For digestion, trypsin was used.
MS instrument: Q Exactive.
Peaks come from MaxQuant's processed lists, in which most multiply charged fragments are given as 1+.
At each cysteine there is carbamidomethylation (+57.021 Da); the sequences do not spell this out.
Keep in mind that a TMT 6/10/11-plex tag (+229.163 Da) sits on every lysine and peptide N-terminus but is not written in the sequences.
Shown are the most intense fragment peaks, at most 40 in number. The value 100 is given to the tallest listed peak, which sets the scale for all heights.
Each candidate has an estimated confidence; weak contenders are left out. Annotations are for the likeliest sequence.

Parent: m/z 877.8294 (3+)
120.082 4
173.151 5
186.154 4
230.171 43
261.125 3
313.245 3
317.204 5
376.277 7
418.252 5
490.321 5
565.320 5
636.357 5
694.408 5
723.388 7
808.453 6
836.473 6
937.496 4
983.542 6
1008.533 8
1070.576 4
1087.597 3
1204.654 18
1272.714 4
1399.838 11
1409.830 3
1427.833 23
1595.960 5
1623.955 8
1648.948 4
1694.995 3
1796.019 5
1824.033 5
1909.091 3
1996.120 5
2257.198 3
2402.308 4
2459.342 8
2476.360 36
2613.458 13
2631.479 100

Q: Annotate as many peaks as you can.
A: 376.277 (y1 +K) | 490.321 (y2 +N) | 694.408 (y4 +GF) | 808.453 (y5 +N) | 937.496 (y6 +E) | 1008.533 (y7 +A) | 1204.654 (y9 +PV) | 1648.948 (y11 +SK) | 1796.019 (y12 +F) | 1909.091 (y13 +L) | 1996.120 (y14 +S) | 317.204 (b1 +S) | 418.252 (b2 +T) | 565.320 (b3 +F) | 636.357 (b4 +A) | 723.388 (b5 +S) | 836.473 (b6 +L) | 983.542 (b7 +F) | 1070.576 (b8 +S) | 1427.833 (b9 +K) | 1623.955 (b11 +PV) | 1694.995 (b12 +A) | 1824.033 (b13 +E) | 1409.830 (b9-H2O) | 1399.838 (a9) | 1595.960 (a11) | 2631.479 (p) | 120.082 (F immonium) | 230.171 (tag ion)

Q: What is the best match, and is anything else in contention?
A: STFASLFSKPVAENGFNK (confidence 0.99)

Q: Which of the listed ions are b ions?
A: b1, b2, b3, b4, b5, b6, b7, b8, b9, b11, b12 and b13.

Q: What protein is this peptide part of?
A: Aconitate hydratase (acnA, Q0K8F1), residues 389 to 406.